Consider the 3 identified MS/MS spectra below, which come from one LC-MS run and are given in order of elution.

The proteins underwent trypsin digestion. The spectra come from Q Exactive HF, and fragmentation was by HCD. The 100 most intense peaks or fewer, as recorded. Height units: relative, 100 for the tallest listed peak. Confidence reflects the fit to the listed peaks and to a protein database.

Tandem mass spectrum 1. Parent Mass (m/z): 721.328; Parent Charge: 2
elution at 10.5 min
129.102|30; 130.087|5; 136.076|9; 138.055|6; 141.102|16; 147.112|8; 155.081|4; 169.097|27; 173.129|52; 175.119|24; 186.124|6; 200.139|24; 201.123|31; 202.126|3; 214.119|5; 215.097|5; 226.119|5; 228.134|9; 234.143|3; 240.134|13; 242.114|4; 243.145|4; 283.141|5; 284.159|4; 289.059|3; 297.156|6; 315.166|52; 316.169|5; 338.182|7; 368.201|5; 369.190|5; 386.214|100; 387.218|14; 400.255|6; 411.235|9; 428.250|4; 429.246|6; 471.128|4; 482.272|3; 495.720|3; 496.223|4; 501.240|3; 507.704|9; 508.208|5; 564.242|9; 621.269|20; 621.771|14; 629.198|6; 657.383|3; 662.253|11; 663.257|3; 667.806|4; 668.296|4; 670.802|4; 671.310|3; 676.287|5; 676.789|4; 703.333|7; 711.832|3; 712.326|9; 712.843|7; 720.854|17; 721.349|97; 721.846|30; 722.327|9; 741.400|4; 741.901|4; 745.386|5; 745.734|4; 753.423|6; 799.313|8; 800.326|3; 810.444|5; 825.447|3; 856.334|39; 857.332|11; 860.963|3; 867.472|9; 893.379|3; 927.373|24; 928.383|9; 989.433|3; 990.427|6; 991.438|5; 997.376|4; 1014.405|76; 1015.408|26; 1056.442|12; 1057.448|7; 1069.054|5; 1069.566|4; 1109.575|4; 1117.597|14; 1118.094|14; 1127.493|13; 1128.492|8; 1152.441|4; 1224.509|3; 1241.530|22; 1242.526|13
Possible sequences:
  TVNISAGHC[+58.0055]DPNR, probability 90%
Assignments:
386.214	y3+
1014.405	y9+
173.129	a2+
315.166	b3+
856.334	y7+
201.123	b2+
1015.408	y9+ 13C
927.373	y8+
200.139	int. NI-CO
175.119	y1+
1241.530	y11+
621.269	y11++
621.771	y11++ 13C
387.218	y3+ 13C
1242.526	y11+ 13C
1127.493	y10+
1056.442	b10+
857.332	y7+ 13C
662.253	y5+
928.383	y8+ 13C
712.326	parent-H2O++
564.242	y10++
228.134	int. NI
507.704	y9++
799.313	y6+
1128.492	y10+ 13C
1057.448	b10+ 13C
400.255	a4+
186.124	int. VN-CO
297.156	b3-H2O+
369.190	y3-NH3+
316.169	b3+ 13C
368.201	y3-H2O+
508.208	y9++ 13C
214.119	int. VN
471.128	int. GHC[+58.0055]D
428.250	b4+
997.376	y9-NH3+
670.802	y12++
663.257	y5+ 13C
1224.509	y11-NH3+
501.240	y4+
202.126	b2+ 13C

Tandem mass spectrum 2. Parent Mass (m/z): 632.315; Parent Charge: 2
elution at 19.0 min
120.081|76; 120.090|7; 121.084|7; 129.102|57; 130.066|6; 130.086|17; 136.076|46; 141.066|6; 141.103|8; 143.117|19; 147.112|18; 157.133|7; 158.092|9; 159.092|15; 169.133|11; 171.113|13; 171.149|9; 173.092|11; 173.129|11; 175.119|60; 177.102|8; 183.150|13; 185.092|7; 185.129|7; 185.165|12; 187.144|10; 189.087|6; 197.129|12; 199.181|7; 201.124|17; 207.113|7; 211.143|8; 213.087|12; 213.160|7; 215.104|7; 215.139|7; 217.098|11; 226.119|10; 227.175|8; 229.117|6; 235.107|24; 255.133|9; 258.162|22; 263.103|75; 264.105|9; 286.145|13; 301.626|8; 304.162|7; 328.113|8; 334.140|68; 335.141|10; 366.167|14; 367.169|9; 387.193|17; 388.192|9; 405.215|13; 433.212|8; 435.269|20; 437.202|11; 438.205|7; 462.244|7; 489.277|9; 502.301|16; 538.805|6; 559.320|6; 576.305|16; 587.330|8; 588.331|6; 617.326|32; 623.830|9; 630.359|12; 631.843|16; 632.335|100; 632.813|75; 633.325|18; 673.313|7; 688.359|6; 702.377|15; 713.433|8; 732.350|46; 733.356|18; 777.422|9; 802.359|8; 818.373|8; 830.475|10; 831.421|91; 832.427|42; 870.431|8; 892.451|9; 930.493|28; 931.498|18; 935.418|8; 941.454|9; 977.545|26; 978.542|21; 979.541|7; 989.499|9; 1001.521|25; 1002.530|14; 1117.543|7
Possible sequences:
  FDAVVDDVVER, probability 99%
Modified residues: none; Calculated monoisotopic mass: 1262.6143 Da; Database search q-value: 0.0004
Assignments:
831.421	y7+
120.081	immonium F
263.103	b2+
334.140	b3+
175.119	y1+
732.350	y6+
832.427	y7+ 13C
617.326	y5+
930.493	y8+
1001.521	y9+
235.107	a2+
931.498	y8+ 13C
733.356	y6+ 13C
502.301	y4+
1002.530	y9+ 13C
405.215	a4+
335.141	b3+ 13C
264.105	b2+ 13C
158.092	y1-NH3+
433.212	b4+
304.162	y2+
121.084	immonium F 13C

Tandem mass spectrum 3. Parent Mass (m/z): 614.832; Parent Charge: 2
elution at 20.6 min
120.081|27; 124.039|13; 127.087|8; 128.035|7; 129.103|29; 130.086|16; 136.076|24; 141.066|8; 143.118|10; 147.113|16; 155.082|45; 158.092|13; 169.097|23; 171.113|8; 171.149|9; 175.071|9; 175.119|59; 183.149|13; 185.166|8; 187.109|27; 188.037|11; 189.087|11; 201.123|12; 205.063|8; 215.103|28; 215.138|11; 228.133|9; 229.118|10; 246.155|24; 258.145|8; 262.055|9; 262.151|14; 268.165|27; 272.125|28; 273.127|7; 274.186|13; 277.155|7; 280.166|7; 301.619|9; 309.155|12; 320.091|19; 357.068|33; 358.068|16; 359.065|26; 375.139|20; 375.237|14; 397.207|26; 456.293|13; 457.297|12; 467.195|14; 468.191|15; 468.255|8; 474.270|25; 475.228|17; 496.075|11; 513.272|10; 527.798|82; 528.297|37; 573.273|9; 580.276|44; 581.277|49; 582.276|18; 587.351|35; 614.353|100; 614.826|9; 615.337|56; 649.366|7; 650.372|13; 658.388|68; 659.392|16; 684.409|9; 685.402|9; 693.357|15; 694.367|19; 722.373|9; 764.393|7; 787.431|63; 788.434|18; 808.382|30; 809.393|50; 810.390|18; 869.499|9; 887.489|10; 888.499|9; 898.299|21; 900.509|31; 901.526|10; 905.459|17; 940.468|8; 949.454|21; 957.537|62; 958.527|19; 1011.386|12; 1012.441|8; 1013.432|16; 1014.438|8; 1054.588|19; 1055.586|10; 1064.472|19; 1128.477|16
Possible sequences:
  SSPGLEALVEAR, probability 99%
Modified residues: none; Calculated monoisotopic mass: 1227.6459 Da; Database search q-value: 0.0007
Assignments:
527.798	y10++
658.388	y6+
787.431	y7+
957.537	y9+
175.119	y1+
528.297	y10++ 13C
587.351	y5+
900.509	y8+
272.125	b3+
268.165	int. PGL
397.207	int. PGLE
474.270	y4+
246.155	y2+
1054.588	y10+
788.434	y7+ 13C
659.392	y6+ 13C
158.092	y1-NH3+
1055.586	y10+ 13C
175.071	b2+
614.826	parent++
273.127	b3+ 13C